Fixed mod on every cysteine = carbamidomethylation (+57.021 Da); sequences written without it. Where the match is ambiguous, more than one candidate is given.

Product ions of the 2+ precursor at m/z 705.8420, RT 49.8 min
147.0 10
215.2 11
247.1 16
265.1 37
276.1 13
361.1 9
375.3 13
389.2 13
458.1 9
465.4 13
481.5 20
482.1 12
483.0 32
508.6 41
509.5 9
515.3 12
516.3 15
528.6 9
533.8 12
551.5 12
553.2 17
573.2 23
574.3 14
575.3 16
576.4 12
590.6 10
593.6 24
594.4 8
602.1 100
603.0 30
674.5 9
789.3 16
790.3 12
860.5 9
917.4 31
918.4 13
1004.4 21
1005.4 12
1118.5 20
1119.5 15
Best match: EYNSGADVSIVEK
Assignment confidence: 99%
Modifications: none
Chemical formula: C60H95N15O24
Share of listed intensity explained: 33%
Bond coverage: 9 of 12
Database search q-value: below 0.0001
Protein: GTP diphosphokinase (HMPREF0389_00469, D6GSB2)
Protein positions: 11-23
Observed mass: 1409.669 Da
Residues whose order the peaks leave open: E1-Y2, D7-V8, S9-I10
Peak annotations: {"y1": 147.0, "y2": 276.1, "y3": 375.3, "y5": 575.3, "y7": 789.3, "y8": 860.5, "y9": 917.4, "y10": 1004.4, "y11": 1118.5, "b3-H2O": 389.2, "a2": 265.1, "y9 M+1": 918.4, "y10 M+1": 1005.4, "y11 M+1": 1119.5}

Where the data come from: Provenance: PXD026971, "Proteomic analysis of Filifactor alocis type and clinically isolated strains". Sample organism: Filifactor alocis. Experimental condition: material: cells; medium: fastidious anaerobe agar; time: 3 days; extract: tryptic digest (PreOmics iST). Protease: trypsin. Precursors were fragmented using HCD; instrument: Orbitrap Fusion. Expect fragment mass errors of up to 0.5 m/z.